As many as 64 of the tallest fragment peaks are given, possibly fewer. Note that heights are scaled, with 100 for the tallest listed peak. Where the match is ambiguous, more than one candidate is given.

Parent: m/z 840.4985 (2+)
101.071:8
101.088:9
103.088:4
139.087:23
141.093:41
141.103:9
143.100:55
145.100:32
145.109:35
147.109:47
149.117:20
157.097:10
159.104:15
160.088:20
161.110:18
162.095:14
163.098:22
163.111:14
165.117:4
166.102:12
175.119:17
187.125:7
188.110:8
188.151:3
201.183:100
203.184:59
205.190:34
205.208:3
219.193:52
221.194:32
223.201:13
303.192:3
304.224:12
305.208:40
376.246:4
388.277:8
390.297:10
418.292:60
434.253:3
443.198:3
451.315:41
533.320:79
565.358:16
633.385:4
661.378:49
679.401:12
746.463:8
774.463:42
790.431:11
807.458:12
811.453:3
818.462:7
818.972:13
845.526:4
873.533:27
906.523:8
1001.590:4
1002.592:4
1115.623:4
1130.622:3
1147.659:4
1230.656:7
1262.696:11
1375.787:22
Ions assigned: 451.315: y1 +K[iTRAQ8plex] | 565.358: y2 +N | 679.401: y3 +N | 807.458: y4 +Q | 906.523: y5 +V | 1147.659: y7 +QL | 1262.696: y8 +D | 418.292: b1 +[iTRAQ8plex]-I | 533.320: b2 +D | 661.378: b3 +Q | 774.463: b4 +L | 873.533: b5 +V | 1001.590: b6 +Q | 1115.623: b7 +N | 790.431: y4-NH3 | 1002.592: y6-NH3 | 1130.622: y7-NH3 | 390.297: a1 | 633.385: a3 | 746.463: a4 | 101.071: immonium Q | 305.208: cleaved tag
Candidate sequences: {"[iTRAQ8plex]-IDQLVQNNK[iTRAQ8plex]": "almost certain, 99%"}
Chemical formula: C59[13C]14H126N20[15N]2O22
Calculated mass: 1678.9827 Da
Intensity explained: 36%
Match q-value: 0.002
Neutral mass: 1678.982 Da
Stretches of unproven order: none

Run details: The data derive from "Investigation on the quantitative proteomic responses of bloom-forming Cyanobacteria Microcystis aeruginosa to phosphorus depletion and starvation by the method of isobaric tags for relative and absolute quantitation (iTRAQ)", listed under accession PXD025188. Organism(s): Microcystis aeruginosa. Sample details: strain: FACHB-905; material: cells; medium: BG-11 with varied phosphorus; time: 7 days; mixed conditions: phosphorus 5.4 mg/L (2 replicates), 0.054 mg/L (3 replicates), 0 mg/L (3 replicates); fraction: SCX fraction 8. Digestion protease: trypsin. Instrument: Q Exactive HF, HCD.